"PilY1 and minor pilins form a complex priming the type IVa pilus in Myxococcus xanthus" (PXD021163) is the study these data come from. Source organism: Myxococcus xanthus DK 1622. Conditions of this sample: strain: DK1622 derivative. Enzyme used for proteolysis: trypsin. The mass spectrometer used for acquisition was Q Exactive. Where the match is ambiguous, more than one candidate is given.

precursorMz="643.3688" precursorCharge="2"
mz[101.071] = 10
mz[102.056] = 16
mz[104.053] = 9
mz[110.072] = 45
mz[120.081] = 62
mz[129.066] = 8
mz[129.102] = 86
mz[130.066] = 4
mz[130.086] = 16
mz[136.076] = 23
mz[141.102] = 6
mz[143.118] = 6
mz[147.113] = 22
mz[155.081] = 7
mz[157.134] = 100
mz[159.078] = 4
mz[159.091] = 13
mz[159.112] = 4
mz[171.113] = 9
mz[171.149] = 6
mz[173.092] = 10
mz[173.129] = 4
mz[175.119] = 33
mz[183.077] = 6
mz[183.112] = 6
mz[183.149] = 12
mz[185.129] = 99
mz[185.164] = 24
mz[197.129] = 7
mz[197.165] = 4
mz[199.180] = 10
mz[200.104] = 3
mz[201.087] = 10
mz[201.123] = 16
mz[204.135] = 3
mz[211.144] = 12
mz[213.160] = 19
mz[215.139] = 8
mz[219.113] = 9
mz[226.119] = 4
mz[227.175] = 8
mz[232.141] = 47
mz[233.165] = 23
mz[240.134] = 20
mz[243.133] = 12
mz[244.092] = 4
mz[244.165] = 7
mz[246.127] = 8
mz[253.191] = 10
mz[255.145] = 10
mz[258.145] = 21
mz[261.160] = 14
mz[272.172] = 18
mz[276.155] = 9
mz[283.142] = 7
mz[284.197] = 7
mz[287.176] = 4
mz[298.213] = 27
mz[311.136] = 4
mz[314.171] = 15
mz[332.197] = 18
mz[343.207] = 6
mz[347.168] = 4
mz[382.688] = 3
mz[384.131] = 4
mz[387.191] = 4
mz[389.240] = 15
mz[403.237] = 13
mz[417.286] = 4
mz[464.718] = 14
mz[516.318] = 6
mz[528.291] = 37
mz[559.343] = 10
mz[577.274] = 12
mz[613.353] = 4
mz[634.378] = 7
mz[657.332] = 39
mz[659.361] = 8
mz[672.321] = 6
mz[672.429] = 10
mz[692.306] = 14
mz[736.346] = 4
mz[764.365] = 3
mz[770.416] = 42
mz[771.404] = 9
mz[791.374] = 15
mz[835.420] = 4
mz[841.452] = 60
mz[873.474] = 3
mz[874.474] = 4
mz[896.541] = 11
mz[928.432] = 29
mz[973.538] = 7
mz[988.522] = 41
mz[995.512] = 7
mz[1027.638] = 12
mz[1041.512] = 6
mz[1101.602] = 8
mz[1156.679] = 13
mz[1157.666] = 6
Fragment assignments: y1 +R = 175.119, y2 +P = 272.172, y3 +A = 343.207, y5 +GQ = 528.291, y6 +E = 657.332, y7 +L = 770.416, y8 +A = 841.452, y9 +F = 988.522, y10 +L = 1101.602, b2 +LA = 185.129, b3 +L = 298.213, b5 +FA = 516.318, y2-NH3 = 255.145, a2 = 157.134, int. ALF = 332.197, int. ALFA = 403.237, Q immonium = 101.071, E immonium = 102.056, F immonium = 120.081
Top candidate: LALFALEGQAPR - near certain
Formula: C59H96N16O16; Theoretical neutral mass: 1284.7190 Da; Share of listed intensity explained: 42%; Bond coverage: 9 of 11; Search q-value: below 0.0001; Protein: Uncharacterized protein (MXAN_6333, Q1CYR5); Precursor neutral mass: 1284.723 Da; Residues the ladder does not order: L1-A2, G8-Q9
Likely co-fragmented peptide: AIEAAGADWIHVDVMDGR/3 at m/z 642.64, with y2 = 232.141, b3 = 314.171, y3 = 347.168, y5 = 577.274, y6 = 692.306, y7 = 791.374, y8 = 928.432, y9 = 1041.512